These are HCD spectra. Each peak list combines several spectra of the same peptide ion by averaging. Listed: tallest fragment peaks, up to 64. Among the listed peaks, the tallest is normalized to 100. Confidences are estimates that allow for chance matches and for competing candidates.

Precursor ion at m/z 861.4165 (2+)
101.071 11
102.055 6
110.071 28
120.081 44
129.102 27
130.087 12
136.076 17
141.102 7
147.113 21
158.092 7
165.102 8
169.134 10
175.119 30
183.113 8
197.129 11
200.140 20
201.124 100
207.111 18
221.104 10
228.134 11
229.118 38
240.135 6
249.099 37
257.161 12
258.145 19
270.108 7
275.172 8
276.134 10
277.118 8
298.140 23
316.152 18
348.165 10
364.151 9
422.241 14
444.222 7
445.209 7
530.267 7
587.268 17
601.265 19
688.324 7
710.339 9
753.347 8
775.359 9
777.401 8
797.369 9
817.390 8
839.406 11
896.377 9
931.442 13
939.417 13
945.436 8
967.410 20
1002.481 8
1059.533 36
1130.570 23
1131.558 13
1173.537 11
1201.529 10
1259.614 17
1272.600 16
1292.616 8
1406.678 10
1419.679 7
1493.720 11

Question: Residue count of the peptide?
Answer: Length: 15 residues.

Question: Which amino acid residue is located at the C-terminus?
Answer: K, that is, lysine.

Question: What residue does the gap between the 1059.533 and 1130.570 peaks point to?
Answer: Peak-to-peak difference 71.037; matches alanine (A), residue mass 71.037.

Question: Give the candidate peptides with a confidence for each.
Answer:
* DISFEAPNAPHVFQK plus a sodium ion in place of a proton (+21.982 Da), site not determined	very strong

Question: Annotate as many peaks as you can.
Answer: a2+ = 201.124; imm(F) = 120.081; b2+ = 229.118; y9+ = 1059.533; imm(H) = 110.071; b3-H2O+ = 298.140; y10+ = 1130.570; b3+ = 316.152; y11+ = 1259.614; y10+ isotope = 1131.558; y13+ = 1493.720; imm(Q) = 101.071; y12+ = 1406.678; int. SFE = 364.151; b9+ = 945.436; y6+ = 777.401; y9++ = 530.267; y3+ = 444.222; b4-H2O+ = 445.209; imm(E) = 102.055

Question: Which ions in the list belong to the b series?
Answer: b2, b3 and b9.